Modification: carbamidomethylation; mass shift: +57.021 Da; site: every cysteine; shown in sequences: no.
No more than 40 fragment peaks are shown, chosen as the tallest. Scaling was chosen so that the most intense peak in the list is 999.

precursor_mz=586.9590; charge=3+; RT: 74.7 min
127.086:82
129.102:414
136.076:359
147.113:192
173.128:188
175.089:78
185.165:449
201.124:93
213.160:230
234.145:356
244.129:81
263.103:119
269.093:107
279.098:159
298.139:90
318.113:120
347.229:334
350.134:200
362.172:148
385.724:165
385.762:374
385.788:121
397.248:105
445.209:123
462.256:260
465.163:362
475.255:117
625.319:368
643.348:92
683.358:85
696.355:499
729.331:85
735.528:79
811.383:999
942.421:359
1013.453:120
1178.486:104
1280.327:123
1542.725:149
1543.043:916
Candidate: LVFDVTAAMDAYDLSK [secure]
Modifications: none; Molecular formula: C79H123N17O26S; Theoretical neutral mass: 1757.8546 Da; Explained intensity: 69%; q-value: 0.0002; Protein match: Isoleucine--tRNA ligase (ileS, A0AAE6ITW3); Position in protein: 728-743; Precursor neutral mass: 1757.855 Da
Explained peaks:
y1-H2O+ 129.102
Imm-Y 136.076
y1+ 147.113
internal VT-CO 173.128
a2+ 185.165
internal VT 201.124
b2+ 213.160
y2+ 234.145
internal TAA 244.129
internal FD 263.103
internal YD 279.098
internal AMD 318.113
y3+ 347.229
internal DAY 350.134
internal VFD 362.172
y4+ 462.256
internal DAYD 465.163
b4+ 475.255
y5+ 625.319
y6+ 696.355
y7+ 811.383
y8+ 942.421
y9+ 1013.453

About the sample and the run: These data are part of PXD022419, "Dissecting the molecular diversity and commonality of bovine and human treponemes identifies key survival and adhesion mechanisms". Sample conditions: organism: Treponema phagedenis; material: cell pellet. The digesting enzyme was trypsin. What were the spectra measured on? Q Exactive.